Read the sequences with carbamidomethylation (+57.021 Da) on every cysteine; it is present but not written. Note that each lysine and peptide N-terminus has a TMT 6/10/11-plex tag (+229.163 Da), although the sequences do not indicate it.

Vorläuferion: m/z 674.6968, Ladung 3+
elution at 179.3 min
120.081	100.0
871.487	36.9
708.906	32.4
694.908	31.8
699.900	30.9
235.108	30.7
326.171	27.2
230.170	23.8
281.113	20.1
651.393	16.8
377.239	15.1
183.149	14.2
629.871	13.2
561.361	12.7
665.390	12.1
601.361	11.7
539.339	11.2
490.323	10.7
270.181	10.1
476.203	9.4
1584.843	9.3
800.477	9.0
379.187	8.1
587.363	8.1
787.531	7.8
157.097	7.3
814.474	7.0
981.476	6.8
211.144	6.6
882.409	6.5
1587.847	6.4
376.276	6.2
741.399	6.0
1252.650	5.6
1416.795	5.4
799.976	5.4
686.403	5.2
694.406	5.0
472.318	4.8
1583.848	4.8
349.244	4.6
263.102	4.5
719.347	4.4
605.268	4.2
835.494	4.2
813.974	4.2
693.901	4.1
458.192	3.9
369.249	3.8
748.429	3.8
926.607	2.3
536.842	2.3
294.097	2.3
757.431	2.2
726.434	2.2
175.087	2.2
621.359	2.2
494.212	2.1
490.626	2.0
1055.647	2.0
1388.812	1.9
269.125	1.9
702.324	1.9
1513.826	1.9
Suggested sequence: FLALLREEGASPLDFD, 99%
PTMs: only the fixed ones | Calculated monoisotopic mass: 2021.0672 Da | Precursor mass error: +0.7 ppm | Intensity explained: 63% | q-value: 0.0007 | Source protein: Vesicle-fusing ATPase (NSF, P46459) | Location: 729-744 | Species: Homo sapiens
Annotated peaks: {"Imm-F": 120.08, "PL-CO internal": 183.15, "PL internal": 211.14, "cleaved tag": 230.17, "y2-H2O": 263.10, "y2": 281.11, "PLD internal": 326.17, "a1": 349.24, "b1": 377.24, "b6²⁺": 472.32, "b2": 490.32, "b7²⁺": 536.84, "b3": 561.36, "b8²⁺": 601.36, "b9-NH3²⁺": 621.36, "b9²⁺": 629.87, "b10²⁺": 665.39, "b11-H2O²⁺": 699.90, "b11²⁺": 708.91, "b12-H2O²⁺": 748.43, "b12²⁺": 757.43, "b5": 787.53, "b13²⁺": 813.97, "b13²⁺ isotope": 814.47, "b14²⁺": 871.49, "b6-NH3": 926.61, "b7-NH3": 1055.65, "a11": 1388.81, "b11": 1416.80}

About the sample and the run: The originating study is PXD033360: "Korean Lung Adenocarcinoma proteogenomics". The sample material stems from Homo sapiens. Recorded for this sample: material: lung tissue; clinical group: never-smoker lung adenocarcinoma without EGFR or ALK alteration; extract: tryptic peptides, high-pH reversed-phase fraction, global proteome; fraction: 12. The sample was digested using trypsin. Measured on Q Exactive (HCD).